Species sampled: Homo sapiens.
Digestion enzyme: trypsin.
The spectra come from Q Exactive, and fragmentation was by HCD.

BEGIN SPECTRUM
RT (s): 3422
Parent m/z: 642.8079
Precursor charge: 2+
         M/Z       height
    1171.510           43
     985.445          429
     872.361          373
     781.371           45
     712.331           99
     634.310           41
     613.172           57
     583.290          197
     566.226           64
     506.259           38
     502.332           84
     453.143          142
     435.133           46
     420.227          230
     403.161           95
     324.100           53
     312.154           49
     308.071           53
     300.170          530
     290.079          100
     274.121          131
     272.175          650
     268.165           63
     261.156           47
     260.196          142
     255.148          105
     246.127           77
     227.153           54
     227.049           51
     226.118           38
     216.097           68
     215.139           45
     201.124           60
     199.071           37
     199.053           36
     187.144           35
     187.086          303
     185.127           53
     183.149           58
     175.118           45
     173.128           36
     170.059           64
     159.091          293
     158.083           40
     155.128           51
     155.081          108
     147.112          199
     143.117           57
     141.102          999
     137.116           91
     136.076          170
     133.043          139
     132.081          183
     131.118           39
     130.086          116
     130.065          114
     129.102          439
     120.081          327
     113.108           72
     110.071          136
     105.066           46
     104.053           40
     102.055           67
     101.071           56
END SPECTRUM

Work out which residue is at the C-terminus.
That is lysine (K).

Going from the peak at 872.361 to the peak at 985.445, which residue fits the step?
Gap of 113.084 observed, consistent with residue mass 113.084 for leucine or isoleucine (L/I).

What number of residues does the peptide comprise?
Its length is 9 residues.

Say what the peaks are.
147.112  y1 +K
260.196  y2 +L
420.227  y3 +C[Carbamidomethyl]
583.290  y4 +Y
712.331  y5 +E
872.361  y6 +C[Carbamidomethyl]
985.445  y7 +L
300.170  b2 +LW
129.102  y1-18
130.086  y1-17
272.175  a2
403.161  internal LC[Carbamidomethyl]E
435.133  internal C[Carbamidomethyl]EY-18
453.143  internal C[Carbamidomethyl]EY
566.226  internal LC[Carbamidomethyl]EY
613.172  internal C[Carbamidomethyl]EYC[Carbamidomethyl]
102.055  immonium E
133.043  immonium C(cam)
136.076  immonium Y
159.091  immonium W

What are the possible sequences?
LWLC[Carbamidomethyl]EYC[Carbamidomethyl]LK
Est. probability: 0.99

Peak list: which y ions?
y1, y2, y3, y4, y5, y6 and y7.